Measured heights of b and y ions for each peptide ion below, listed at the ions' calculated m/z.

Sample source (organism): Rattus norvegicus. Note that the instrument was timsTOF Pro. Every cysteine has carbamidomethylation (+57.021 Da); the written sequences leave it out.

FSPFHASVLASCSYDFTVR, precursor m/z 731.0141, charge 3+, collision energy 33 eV
'524.232': 73 <y8++>; '529.277': 92 <b10++>; '637.330': 56 <y5+>; '696.324': 77 <b13++>; '800.394': 83 <y6+>; '873.425': 56 <b8+>; '887.426': 100 <y7+>; '986.509': 68 <b9+>; '1047.456': 27 <y8+>; '1057.547': 15 <b10+>;
'1134.488': 88 <y9+>; '1144.579': 82 <b11+>; '1205.526': 13 <y10+>

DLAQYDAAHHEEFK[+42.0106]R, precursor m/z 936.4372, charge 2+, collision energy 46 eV
'300.155': 50 <b3+>; '428.214': 77 <b4+>; '492.293': 90 <y3+>; '591.277': 37 <b5+>; '621.336': 51 <y4+>; '706.304': 69 <b6+>; '750.378': 80 <y5+>; '848.378': 63 <b8+>; '887.437': 100 <y6+>; '985.437': 30 <b9+>;
'1024.496': 31 <y7+>; '1095.533': 49 <y8+>; '1122.496': 33 <b10+>; '1166.570': 96 <y9+>; '1281.597': 62 <y10+>

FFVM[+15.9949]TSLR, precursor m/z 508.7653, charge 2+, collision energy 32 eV
'295.144': 67 <b2+>; '394.213': 62 <b3+>; '476.283': 37 <y4+>; '623.318': 100 <y5+>; '722.387': 51 <y6+>; '869.455': 23 <y7+>